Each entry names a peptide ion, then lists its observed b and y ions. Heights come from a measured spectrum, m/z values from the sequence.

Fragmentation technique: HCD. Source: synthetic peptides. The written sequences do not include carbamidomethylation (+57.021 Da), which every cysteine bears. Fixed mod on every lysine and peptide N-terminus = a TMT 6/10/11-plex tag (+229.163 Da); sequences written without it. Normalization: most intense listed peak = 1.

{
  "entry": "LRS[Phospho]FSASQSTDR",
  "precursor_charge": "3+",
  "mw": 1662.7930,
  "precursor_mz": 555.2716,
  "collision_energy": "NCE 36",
  "Mz": [998.4537, 851.3854, 764.3533, 693.3162, 606.2842, 499.3554, 478.2256, 450.7307, 391.1936, 343.2543, 333.6805, 290.1459, 250.1813, 175.1190],
  "relInt": [0.07, 0.07, 0.13, 0.22, 0.09, 0.04, 0.20, 0.02, 0.08, 0.09, 0.12, 0.04, 0.31, 1.00],
  "label": ["y9", "y8", "y7", "y6", "y5", "b2", "y4", "b5++", "y3", "b1", "b3++", "y2", "b2++", "y1"]
}

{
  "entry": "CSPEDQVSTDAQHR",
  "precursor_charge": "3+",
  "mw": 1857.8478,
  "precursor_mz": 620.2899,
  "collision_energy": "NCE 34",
  "Mz": [1156.5342, 1045.4822, 1041.5072, 946.4138, 913.4486, 818.3552, 814.3802, 727.3482, 703.3282, 626.3005, 578.7707, 521.2573, 511.2736, 477.2329, 457.2279, 440.2365, 407.6937, 390.2009, 364.1777, 313.6539, 312.1779, 256.1404, 175.1190],
  "relInt": [0.01, 0.05, 0.02, 0.42, 0.18, 0.38, 1.00, 0.28, 0.48, 0.21, 0.02, 0.02, 0.29, 0.53, 0.08, 0.07, 0.25, 0.07, 0.09, 0.04, 0.10, 0.04, 0.12],
  "label": ["y10", "b7", "y9", "b6", "y8", "b5", "y7", "y6", "b4", "y5", "y10++", "y9++", "y4", "b2", "y8++", "y3", "y7++", "b1", "y6++", "y5++", "y2", "y4++", "y1"]
}

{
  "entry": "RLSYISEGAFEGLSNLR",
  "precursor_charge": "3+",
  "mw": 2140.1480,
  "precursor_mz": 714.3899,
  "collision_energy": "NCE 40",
  "Mz": [1392.7118, 1279.6277, 1206.6680, 1192.5957, 1135.6309, 1078.6094, 1063.5531, 1006.5316, 949.5668, 935.4945, 862.5348, 788.4261, 770.4039, 749.4507, 741.8931, 677.3718, 659.3835, 603.8376, 602.3621, 586.3874, 568.3191, 539.8083, 489.2780, 475.2870, 431.7710, 402.2459, 386.2713, 375.2290, 293.6974, 288.2030, 193.6393, 175.1190],
  "relInt": [0.04, 0.19, 0.21, 0.13, 0.21, 0.13, 0.38, 0.14, 0.11, 0.49, 0.12, 0.55, 0.35, 0.25, 0.11, 0.13, 1.00, 0.40, 0.21, 0.10, 0.83, 0.33, 0.29, 0.24, 0.17, 0.10, 0.17, 0.26, 0.14, 0.07, 0.04, 0.85],
  "label": ["y13", "y12", "b9", "y11", "b8", "b7", "y10", "y9", "b6", "y8", "b5", "y7", "b12++", "b4", "b11++", "b10++", "y6", "b9++", "y5", "b3", "b8++", "b7++", "y4", "b6++", "b5++", "y3", "b1", "b4++", "b3++", "y2", "b1++", "y1"]
}

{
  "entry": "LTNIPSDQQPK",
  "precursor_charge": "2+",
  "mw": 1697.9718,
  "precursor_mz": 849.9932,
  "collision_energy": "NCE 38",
  "Mz": [1356.7321, 1255.6843, 1226.6578, 1141.6415, 1098.5992, 1028.5574, 970.5406, 931.5046, 855.5137, 844.4726, 729.4457, 671.4290, 601.3871, 558.3448, 514.7823, 473.3285, 444.3019, 376.2757, 343.2543],
  "relInt": [0.02, 0.01, 0.05, 0.02, 0.05, 0.32, 0.13, 0.03, 0.02, 0.03, 0.16, 0.43, 0.07, 0.74, 0.02, 1.00, 0.17, 0.09, 0.24],
  "label": ["y10", "y9", "b9", "y8", "b8", "y7", "b7", "y6", "b6", "y5", "y4", "b4", "y3", "b3", "y7++", "y2", "b2", "y1", "b1"]
}

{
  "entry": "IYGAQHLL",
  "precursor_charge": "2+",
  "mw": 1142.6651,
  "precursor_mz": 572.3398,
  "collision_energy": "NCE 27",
  "Mz": [899.4937, 762.4348, 634.3762, 506.7925, 506.3176, 450.2505, 382.2449, 343.2543, 245.1860],
  "relInt": [0.05, 0.39, 0.06, 0.54, 0.01, 1.00, 0.07, 0.03, 0.04],
  "label": ["b6", "b5", "b4", "b7++", "b2", "b6++", "y3", "b1", "y2"]
}

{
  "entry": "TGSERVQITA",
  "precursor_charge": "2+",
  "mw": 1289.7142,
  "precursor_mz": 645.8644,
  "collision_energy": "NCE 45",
  "Mz": [960.5109, 859.4835, 687.4148, 604.3140, 494.2747, 475.2714, 388.2393, 380.7112, 331.2179, 191.1026],
  "relInt": [0.63, 0.27, 0.29, 0.56, 0.59, 1.00, 0.39, 0.76, 0.27, 0.46],
  "label": ["y9", "b6", "y6", "b4", "b7++", "b3", "b2", "b5++", "b1", "y2"]
}